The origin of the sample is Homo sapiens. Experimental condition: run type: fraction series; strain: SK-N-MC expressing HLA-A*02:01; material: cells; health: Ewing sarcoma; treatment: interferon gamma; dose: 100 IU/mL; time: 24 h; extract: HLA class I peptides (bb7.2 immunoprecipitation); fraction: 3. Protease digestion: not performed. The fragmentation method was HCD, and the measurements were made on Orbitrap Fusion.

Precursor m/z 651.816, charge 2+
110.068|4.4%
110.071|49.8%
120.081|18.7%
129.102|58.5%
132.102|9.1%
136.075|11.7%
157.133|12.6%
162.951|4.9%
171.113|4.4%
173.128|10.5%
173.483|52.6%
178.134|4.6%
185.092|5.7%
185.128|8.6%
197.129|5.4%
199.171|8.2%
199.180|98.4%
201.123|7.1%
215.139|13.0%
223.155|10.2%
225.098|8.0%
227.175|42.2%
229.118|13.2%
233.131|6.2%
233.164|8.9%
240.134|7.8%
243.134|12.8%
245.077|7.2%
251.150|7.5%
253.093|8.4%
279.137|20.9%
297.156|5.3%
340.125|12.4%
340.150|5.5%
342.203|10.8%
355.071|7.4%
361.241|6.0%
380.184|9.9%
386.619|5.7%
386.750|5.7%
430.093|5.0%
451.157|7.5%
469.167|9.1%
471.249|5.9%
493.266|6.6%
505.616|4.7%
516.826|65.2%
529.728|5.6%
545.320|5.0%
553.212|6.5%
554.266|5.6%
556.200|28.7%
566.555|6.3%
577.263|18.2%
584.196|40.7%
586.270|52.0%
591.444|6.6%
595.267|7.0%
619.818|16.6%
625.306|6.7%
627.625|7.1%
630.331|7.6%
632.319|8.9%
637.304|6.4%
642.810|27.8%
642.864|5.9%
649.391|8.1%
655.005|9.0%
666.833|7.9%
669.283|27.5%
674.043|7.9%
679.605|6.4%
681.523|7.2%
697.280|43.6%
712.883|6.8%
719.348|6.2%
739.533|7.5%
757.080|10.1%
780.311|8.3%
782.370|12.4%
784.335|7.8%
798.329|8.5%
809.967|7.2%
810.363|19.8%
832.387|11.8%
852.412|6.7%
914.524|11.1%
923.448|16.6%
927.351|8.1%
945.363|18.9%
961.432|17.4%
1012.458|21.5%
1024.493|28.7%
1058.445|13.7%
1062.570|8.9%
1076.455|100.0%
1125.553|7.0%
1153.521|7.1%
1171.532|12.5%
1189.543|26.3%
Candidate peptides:
1. ILDESDHITM[+15.9949]I (confidence 99%)
Modified residues: oxidation on M10; Molecular formula: C55H91N13O21S; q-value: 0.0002; Organism: Homo sapiens; Order taken from the database: S5-D6
Ion assignments: 132.102 y1, 279.137 y2, 380.184 y3, 493.266 y4, 630.331 y5, 832.387 y7, 961.432 y8, 1076.455 y9, 1189.543 y10, 595.267 y10++, 227.175 b2, 342.203 b3, 471.249 b4, 810.363 b7, 923.448 b8, 1024.493 b9, 1171.532 b10, 586.270 b10++, 215.139 y2-CH4SO, 1012.458 y9-CH4SO, 1058.445 y9-H2O, 529.728 y9-H2O++, 1153.521 b10-H2O, 577.263 b10-H2O++, 199.180 a2, 782.370 a7, 619.818 precursor-CH4SO++, 642.810 precursor-H2O++, 201.123 internal LD-CO, 223.155 internal HI-CO, 225.098 internal DH-CO, 229.118 internal LD, 245.077 internal DE, 251.150 internal HI, 253.093 internal DH, 340.125 internal SDH, 469.167 internal ESDH, 110.071 immonium H